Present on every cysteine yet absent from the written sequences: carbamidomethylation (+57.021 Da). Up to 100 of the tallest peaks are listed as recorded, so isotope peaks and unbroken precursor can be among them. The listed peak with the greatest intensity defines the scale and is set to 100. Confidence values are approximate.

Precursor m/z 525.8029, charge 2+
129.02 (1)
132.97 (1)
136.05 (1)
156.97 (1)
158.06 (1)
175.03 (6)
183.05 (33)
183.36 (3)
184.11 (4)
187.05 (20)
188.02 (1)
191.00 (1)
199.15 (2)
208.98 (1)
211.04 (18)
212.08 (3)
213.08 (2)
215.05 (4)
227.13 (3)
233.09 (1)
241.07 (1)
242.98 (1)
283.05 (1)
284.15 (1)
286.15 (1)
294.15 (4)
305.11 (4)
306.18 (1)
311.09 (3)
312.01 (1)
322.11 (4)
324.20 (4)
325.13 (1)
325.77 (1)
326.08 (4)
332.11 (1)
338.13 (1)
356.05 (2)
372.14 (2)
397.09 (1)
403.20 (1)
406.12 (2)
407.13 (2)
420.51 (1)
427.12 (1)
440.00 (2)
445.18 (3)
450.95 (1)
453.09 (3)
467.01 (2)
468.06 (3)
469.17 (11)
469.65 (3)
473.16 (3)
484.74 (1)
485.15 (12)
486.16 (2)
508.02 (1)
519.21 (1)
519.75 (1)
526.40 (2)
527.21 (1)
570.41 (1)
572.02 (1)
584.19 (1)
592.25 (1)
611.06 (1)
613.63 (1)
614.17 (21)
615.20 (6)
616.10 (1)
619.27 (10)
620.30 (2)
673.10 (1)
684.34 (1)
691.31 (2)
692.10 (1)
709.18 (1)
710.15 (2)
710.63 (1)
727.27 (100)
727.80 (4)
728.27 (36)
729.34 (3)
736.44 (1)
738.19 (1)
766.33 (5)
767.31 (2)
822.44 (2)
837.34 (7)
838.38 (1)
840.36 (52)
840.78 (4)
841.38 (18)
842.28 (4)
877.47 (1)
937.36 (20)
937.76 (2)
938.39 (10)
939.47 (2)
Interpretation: IPILEYFR - very strong
Chemical formula: C52H79N11O12
Theoretical neutral mass: 1049.5910 Da
Precursor mass error: +0.3 ppm
Protein match: Ribonuclease, Rne/Rng family (Tery_0483, Q118Y5)
Measured neutral mass: 1049.591 Da
Order not fixed by the main ion series: none
Assigned peaks: y1 +R 175.03, y2 +F 322.11, y3 +Y 485.15, y4 +E 614.17, y5 +L 727.27, y6 +I 840.36, y7 +P 937.36, y7++ 469.17, b2 +IP 211.04, b3 +I 324.20, b6 +LEY 729.34, y2-NH3 305.11, y3-NH3 468.06, a2 183.05, y3 isotope 486.16, y4 isotope 615.20

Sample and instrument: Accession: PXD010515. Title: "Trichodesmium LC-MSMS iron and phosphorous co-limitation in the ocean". Origin (species): Trichodesmium erythraeum IMS101. Proteolytic enzyme: trypsin. Mass spectrometer used: Orbitrap Fusion. Expect fragment mass errors of up to 0.5 m/z.